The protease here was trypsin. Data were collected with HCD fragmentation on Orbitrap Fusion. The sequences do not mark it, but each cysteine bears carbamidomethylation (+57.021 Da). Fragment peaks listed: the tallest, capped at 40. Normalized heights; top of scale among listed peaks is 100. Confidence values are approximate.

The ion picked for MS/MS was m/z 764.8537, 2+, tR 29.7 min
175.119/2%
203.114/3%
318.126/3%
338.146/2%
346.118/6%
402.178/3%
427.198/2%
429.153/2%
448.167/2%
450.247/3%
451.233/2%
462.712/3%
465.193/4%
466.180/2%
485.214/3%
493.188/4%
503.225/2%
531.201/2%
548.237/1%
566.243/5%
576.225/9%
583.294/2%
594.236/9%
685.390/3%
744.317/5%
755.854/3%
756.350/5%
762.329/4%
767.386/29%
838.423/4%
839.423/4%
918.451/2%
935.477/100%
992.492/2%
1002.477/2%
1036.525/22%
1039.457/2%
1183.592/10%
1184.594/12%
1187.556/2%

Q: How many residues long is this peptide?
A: 14 residues in total.

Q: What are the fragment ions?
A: 175.12 y1 +R | 450.25 y3 +FQ | 767.39 y6 +PGY | 838.42 y7 +A | 935.48 y8 +P | 1036.53 y9 +T | 1183.59 y10 +F | 346.12 b4 | 493.19 b5 +F | 594.24 b6 +T | 762.33 b8 +PA | 918.45 y8-NH3 | 583.29 y10-H2O++ | 576.23 b6-H2O | 744.32 b8-H2O | 318.13 a4 | 465.19 a5 | 566.24 a6 | 755.85 parent-H2O++ | 756.35 parent-NH3++ | 466.18 int GCFT | 839.42 y7 iso1 | 1184.59 y10 iso1

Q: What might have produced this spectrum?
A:
1. AGGCFTPAPGYFQR (high, 99%)

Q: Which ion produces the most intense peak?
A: The signal at m/z 935.477 corresponds to y8, namely the last 8 residues (PAPGYFQR), charge 1+.

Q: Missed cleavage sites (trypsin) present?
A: None were missed.